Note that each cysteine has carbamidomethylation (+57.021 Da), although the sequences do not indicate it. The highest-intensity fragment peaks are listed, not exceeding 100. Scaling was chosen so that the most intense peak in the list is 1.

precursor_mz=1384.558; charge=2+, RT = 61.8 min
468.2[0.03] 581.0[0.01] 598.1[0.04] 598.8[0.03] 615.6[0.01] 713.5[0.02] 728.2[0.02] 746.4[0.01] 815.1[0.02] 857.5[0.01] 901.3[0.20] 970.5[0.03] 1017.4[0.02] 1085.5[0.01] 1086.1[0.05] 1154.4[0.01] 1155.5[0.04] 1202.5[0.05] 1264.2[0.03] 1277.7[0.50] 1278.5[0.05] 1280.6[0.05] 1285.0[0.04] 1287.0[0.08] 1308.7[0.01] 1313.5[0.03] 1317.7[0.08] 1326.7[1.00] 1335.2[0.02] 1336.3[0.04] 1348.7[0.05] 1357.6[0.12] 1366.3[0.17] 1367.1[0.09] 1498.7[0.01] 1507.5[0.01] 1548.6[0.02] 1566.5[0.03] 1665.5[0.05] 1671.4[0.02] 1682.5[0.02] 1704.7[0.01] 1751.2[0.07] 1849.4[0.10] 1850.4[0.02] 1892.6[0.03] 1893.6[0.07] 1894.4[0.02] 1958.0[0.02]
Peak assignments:
- 598.1: y_4
- 901.3: y_7
- 1202.5: y_10
- 1665.5: y_13
- 1893.6: y_15
- 746.4: b_6
- 1566.5: b_12
- 1313.5: y_11-H2O
- 1682.5: y_14-H3PO4
- 468.2: b_4-H2O
- 970.5: b_8-H2O
- 1085.5: b_9-H2O
- 1548.6: b_12-H2O
- 1894.4: y_15 iso1
First choice: ELKDLFELDS[Phospho]S[Phospho]EGEDSTDFFER, probability 90%
Mods: phosphorylation on S10 and phosphorylation on S11
Elemental formula: C113H168N26O51P2
Matched intensity: 17%
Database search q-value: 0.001
Organism: Mus musculus

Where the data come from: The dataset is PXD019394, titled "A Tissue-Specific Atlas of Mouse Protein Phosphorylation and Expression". The analysed material came from Mus musculus. Proteins were proteolysed with trypsin. Acquisition: CID on LTQ Orbitrap. Low-resolution MS/MS; allow 0.5 m/z on fragment masses.